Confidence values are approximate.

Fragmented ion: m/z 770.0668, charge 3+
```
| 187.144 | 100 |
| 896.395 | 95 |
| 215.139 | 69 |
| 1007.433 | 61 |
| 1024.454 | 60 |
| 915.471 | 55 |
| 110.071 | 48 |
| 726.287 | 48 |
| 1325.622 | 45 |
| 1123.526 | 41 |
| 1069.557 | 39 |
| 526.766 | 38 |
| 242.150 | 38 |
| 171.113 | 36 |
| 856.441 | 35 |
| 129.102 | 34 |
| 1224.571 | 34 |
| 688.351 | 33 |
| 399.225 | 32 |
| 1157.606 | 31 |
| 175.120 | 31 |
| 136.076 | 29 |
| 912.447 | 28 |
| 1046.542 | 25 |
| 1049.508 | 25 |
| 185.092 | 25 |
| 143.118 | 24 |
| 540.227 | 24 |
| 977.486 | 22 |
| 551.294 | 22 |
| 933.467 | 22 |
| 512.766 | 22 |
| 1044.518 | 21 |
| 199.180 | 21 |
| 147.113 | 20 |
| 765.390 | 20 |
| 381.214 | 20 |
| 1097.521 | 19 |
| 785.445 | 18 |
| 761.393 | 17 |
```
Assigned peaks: none made
Matches: none found
Neutral mass: 2307.179 Da

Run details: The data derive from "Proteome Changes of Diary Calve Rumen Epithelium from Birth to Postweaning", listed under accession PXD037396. The sample comes from Bos taurus. Recorded for this sample: strain: Holstein; material: rumen epithelium. The protease here was trypsin. Data were collected with HCD fragmentation on Q Exactive HF.